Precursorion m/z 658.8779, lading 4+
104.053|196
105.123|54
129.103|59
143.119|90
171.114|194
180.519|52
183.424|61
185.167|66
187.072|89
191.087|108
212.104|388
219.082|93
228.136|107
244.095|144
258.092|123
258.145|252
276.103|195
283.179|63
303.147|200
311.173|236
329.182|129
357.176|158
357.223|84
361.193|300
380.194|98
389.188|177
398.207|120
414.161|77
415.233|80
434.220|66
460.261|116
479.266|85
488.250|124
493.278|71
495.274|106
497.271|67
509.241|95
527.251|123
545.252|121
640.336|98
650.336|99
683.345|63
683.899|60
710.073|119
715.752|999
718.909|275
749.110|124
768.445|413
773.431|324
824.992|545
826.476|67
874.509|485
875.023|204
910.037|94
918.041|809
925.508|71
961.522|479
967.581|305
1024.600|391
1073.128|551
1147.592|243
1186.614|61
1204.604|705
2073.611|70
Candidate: MSGLVPNVSVIVATIRALKMHGGGPK (confidence 90%)
Theoretical neutral mass: 2631.4717 Da | Mass error: +4.1 ppm | Intensity explained: 58% | Cleavages seen: 11 of 25
What each peak is: y5 415.233, y14 2+ 718.909, y15 2+ +V 768.445, y16 2+ +I 824.992, y18 2+ +SV 918.041, y19 2+ +V 967.581, y20 2+ +N 1024.600, y21 2+ +P 1073.128, y21 3+ 715.752, b2 +MS 219.082, b3 +G 276.103, b4 +L 389.188, b5 +V 488.250, y1-H2O 129.103, y3-H2O 283.179, y5-NH3 398.207, b3-H2O 258.092, a2 191.087, a4 361.193, a5 460.261, int(GL-CO) 143.119, int(GL) 171.114, int(PN) 212.104, int(SGL) 258.145, int(VPN) 311.173, int(PNVSV) 497.271, immonium M 104.053

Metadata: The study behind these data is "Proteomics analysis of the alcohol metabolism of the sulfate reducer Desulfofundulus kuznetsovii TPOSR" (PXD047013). The sample material stems from Desulfofundulus sp. TPOSR. The sample: strain: TPOSR (DSM 110707); genome: GCF_011393055.1; material: cells; treatment: lactate (20 mM) as electron donor; time: mid-exponential phase. The protein sample was treated with trypsin for digestion. Instrument: Orbitrap Exploris 480, HCD.